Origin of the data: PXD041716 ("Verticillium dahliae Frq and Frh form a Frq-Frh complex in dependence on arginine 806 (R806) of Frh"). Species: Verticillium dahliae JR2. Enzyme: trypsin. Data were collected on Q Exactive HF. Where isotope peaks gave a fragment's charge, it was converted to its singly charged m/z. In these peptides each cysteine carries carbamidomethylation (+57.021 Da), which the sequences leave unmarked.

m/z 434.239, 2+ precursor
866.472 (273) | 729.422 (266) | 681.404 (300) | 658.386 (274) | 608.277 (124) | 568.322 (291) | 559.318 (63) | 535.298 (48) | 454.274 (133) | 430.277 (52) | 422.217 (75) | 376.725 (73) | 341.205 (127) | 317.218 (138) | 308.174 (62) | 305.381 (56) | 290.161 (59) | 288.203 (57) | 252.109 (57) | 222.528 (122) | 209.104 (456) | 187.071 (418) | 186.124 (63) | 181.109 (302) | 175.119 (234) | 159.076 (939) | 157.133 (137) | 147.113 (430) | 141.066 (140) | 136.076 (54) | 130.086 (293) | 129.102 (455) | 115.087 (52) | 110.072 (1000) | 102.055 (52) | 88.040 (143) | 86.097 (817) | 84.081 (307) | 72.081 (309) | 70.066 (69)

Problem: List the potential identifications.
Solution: DALNHGIK
Match confidence: very high, 99%

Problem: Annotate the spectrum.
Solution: imm K-NH3 = 84.081, imm L/I = 86.097, a(1)+ = 88.040, imm H = 110.072, y(1)-H2O+ = 129.102, y(1)-NH3+ = 130.086, y(1)+ = 147.113, a(2)+ = 159.076, b(2)+ = 187.071, internal-NH = 252.109, internal-HGI = 308.174, y(3)+ = 317.218, y(6)++ = 341.205, y(7)++ = 376.725, internal-LNHG = 422.217, y(4)+ = 454.274, y(5)+ = 568.322, b(6)+ = 608.277, y(6)+ = 681.404

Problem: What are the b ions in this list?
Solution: b2 and b6.

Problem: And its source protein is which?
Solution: Aconitate hydratase, mitochondrial (VDGE_02332, A0A444RLH1), residues 410 to 417 (other genes whose proteins hold it: 1).